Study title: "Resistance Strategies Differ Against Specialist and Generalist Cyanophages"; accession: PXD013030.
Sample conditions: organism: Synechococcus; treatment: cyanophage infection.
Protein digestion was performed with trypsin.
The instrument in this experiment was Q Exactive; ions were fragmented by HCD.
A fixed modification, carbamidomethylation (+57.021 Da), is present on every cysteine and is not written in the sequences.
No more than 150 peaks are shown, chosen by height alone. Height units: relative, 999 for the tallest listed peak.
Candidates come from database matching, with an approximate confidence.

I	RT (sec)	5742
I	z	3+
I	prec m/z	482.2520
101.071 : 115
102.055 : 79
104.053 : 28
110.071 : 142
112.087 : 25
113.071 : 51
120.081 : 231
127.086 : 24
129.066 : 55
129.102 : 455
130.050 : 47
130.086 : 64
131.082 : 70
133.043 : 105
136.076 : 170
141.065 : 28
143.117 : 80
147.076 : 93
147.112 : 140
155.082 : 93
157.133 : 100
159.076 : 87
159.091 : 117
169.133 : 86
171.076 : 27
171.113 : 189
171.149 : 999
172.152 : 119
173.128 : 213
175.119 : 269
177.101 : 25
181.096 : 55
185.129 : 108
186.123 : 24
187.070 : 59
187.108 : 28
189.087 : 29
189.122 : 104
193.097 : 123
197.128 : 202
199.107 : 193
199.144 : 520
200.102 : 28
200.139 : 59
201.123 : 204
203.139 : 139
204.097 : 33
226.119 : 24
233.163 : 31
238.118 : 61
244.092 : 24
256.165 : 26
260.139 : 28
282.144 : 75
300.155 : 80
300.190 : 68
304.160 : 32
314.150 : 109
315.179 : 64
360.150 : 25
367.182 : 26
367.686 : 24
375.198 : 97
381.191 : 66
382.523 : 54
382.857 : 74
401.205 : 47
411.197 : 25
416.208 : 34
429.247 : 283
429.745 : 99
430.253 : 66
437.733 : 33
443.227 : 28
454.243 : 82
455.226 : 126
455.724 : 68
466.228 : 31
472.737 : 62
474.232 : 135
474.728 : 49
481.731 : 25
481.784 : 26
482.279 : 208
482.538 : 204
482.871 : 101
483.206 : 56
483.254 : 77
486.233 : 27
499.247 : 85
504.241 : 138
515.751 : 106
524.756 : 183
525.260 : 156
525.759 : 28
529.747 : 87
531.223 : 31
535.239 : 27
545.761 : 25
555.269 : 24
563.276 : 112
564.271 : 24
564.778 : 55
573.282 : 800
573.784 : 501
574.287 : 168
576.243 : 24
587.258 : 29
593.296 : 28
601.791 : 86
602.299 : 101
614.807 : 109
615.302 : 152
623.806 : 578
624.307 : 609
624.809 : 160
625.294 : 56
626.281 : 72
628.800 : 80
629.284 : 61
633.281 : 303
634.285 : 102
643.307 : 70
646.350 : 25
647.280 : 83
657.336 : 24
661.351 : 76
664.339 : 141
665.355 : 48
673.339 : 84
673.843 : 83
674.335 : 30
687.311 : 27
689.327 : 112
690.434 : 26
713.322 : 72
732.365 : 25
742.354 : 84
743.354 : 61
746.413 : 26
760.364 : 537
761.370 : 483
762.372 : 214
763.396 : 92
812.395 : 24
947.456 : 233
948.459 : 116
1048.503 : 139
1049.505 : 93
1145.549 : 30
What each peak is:
175.12	y1
304.16	y2
375.20	y3
504.24	y4
633.28	y5
381.19	y6 2+
947.46	y7
474.23	y7 2+
1048.50	y8
524.76	y8 2+
1145.55	y9
573.28	y9 2+
382.52	y9 3+
623.81	y10 2+
416.21	y10 3+
673.34	y11 2+
199.14	b2
300.19	b3
486.23	y4-H2O
515.75	y8-H2O 2+
564.27	y9-H2O 2+
664.34	y11-H2O 2+
171.15	a2
171.11	internal-TP-CO
173.13	internal-VT-CO
181.10	internal-TP-H2O
199.11	internal-TP
201.12	internal-VT
282.14	internal-TPT-H2O
300.16	internal-TPT
315.18	internal-WK
102.06	E immonium
112.09	R-NH3 immonium
159.09	W immonium
172.15	a2 isotope
382.86	y9 3+ isotope
525.26	y8 2+ isotope
525.76	y8 2+ 2nd isotope
573.78	y9 2+ isotope
574.29	y9 2+ 2nd isotope
624.31	y10 2+ isotope
624.81	y10 2+ 2nd isotope
634.29	y5 isotope
673.84	y11 2+ isotope
948.46	y7 isotope
1049.51	y8 isotope
Possible identities:
1) VVTPTWKEEAER (prob. 99%)
Mods: none
Molecular formula: C64H101N17O21
Matched intensity: 50%
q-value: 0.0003
Specificity: one end was not made by the enzyme
Residues whose order the peaks leave open: none